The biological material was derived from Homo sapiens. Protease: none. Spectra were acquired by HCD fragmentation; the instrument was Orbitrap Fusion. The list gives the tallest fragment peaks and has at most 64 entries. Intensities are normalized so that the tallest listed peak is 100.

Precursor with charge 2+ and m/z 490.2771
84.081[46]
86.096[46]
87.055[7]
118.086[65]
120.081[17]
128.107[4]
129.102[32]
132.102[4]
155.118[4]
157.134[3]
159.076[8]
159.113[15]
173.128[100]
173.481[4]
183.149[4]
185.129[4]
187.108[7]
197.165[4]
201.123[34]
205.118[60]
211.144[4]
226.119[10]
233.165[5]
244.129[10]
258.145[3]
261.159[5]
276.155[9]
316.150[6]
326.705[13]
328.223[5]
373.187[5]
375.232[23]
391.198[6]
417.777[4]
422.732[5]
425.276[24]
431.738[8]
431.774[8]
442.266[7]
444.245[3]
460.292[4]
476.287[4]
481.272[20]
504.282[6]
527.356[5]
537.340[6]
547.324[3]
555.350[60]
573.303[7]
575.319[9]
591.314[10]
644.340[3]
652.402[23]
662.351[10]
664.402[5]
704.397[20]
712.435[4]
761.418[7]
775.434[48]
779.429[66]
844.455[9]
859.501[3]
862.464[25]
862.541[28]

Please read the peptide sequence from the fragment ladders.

The precursor has m/z 490.2771 and charge 2+, which gives a neutral mass of 978.540 Da.

With water plus a proton (19.018) as the starting point, the y ladder from the C-terminus reads:
y1 118.086: +99.068 = V
y2 205.118: +87.032 = S
y3 276.155: +71.037 = A
y? 664.402: +388.247 = an unresolved gap
y? 779.429: +115.027 = D
The gap from the last y ion to the whole peptide (MH+) is 200.12, which corresponds to a mass that would fit L/I + S, or T + V

Take a proton (1.007) as the start and read the b series from the N-terminus:
b2 201.123: +200.116 = a mass that would fit L/I + S, or T + V
b3 316.150: +115.027 = D
b4 444.245: +128.095 = K
b5 591.314: +147.069 = F
b6 704.397: +113.083 = L/I
b7 775.434: +71.037 = A
b8 862.464: +87.030 = S
From the last b ion up to MH+ less water: 99.07 = V

These steps get as far as [200.116]DKFLASV, leaving the gaps open. L = Leu or Ile.

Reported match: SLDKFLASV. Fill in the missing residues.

SL weighs 200.116, for the gap of 200.116.
Calculated mass 978.539 Da; observed 978.540 Da.

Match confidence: 99%
Marked peaks: 173.13: a2+ | 779.43: y7+ | 118.09: y1+ | 205.12: y2+ | 775.43: b7+ | 84.08: Imm-K-NH3 | 86.10: Imm-L/I | 201.12: b2+ | 862.46: b8+ | 704.40: b6+ | 481.27: p-H2O++ | 120.08: Imm-F | 591.31: b5+ | 244.13: int(DK) | 844.46: b8-H2O+ | 276.16: y3+ | 431.74: b8++ | 159.08: int(AS) | 187.11: y2-H2O+ | 761.42: y7-H2O+ | 573.30: b5-H2O+ | 391.20: int(DKF) | 316.15: b3+ | 504.28: int(LDKF) | 664.40: y6+ | 261.16: int(FL) | 233.17: int(FL-CO) | 422.73: b8-H2O++ | 185.13: int(LA) | 460.29: int(KFLA) | 444.25: b4+ | 157.13: int(LA-CO) | 258.15: y3-H2O+